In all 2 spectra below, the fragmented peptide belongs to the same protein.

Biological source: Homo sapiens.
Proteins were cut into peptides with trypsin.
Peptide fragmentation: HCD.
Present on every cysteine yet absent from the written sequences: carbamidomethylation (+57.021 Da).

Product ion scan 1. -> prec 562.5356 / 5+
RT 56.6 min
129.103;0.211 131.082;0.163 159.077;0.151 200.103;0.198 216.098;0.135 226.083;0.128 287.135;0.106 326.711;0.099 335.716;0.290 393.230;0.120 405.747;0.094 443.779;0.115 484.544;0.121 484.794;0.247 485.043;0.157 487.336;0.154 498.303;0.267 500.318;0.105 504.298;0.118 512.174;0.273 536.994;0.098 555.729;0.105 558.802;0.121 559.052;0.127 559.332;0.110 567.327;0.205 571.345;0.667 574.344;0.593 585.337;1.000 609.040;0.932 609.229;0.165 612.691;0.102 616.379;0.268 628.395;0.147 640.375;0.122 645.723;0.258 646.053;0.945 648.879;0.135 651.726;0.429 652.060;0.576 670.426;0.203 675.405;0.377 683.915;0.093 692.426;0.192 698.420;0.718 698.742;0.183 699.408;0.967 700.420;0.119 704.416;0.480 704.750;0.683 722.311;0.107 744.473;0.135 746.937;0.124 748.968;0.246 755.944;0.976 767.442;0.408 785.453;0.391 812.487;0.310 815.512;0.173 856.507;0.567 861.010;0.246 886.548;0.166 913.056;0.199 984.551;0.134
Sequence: IRIDSLSAQLSQLQKQLAAKEAKLR
Assignment confidence: 99%
Interpreted peaks: internal SA-28 = 131.082 | internal SA = 159.077 | internal AQ = 200.103 | internal SQ = 216.098 | internal SAQ = 287.135 | b7^2+ = 393.230 | y8^2+ = 443.779 | y4 = 487.336 | b4 = 498.303 | y9^2+ = 500.318 | b5-18 = 567.327 | y15^3+ = 571.345 | b5 = 585.337 | y16^3+ = 609.040 | y5 = 616.379 | y11^2+ = 628.395 | y17^3+ = 651.726 | y17^3+ isotope = 652.060 | a6 = 670.426 | y18^3+ = 675.405 | y12-17^2+ = 683.915 | y12^2+ = 692.426 | b6 = 698.420 | y19^3+ = 704.416 | y19^3+ isotope = 704.750 | y6 = 744.473 | y13^2+ = 748.968 | b7-18 = 767.442 | b7 = 785.453 | y7 = 815.512 | y15^2+ = 856.507 | y8 = 886.548 | y16^2+ = 913.056 | b9 = 984.551

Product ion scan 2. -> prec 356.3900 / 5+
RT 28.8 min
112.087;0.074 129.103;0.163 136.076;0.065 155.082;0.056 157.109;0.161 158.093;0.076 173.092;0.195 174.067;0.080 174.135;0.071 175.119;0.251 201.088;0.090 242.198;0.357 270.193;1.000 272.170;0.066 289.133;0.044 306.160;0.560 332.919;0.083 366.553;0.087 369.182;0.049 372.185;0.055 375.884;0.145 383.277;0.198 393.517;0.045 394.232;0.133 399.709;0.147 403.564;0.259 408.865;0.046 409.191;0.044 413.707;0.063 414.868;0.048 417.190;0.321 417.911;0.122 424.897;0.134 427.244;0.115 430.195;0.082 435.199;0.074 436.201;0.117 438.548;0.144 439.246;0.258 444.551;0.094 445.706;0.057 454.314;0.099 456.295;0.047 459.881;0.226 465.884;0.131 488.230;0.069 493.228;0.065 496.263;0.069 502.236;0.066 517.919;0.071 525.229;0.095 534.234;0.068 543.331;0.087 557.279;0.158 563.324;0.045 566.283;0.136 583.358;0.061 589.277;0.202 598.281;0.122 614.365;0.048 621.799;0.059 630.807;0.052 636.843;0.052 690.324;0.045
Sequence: RLLAEKEREM[+15.9949]AEMR
Assignment confidence: 90%
Interpreted peaks: R-17 immonium = 112.087 | y1-18 = 157.109 | y1-17 = 158.093 | internal AE-28 = 173.092 | y1 = 175.119 | internal AE = 201.088 | a2 = 242.198 | b2 = 270.193 | y2-17 = 289.133 | y2 = 306.160 | b9^3+ = 375.884 | b3 = 383.277 | y3-18 = 417.190 | b10^3+ = 424.897 | y3 = 435.199 | b4 = 454.314 | y11^3+ = 465.884 | y4-18 = 488.230 | y8-64^2+ = 502.236 | y8-18^2+ = 525.229 | y8^2+ = 534.234 | b9^2+ = 563.324 | y9-64^2+ = 566.283 | b5 = 583.358 | y9-18^2+ = 589.277 | y9^2+ = 598.281 | b10^2+ = 636.843

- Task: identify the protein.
  Prelamin-A/C (LMNA, P02545).

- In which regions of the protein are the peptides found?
  IRIDSLSAQLSQLQKQLAAKEAKLR (297-321), RLLAEKEREMAEMR (336-349).

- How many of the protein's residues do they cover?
  39 out of 664 residues (6%).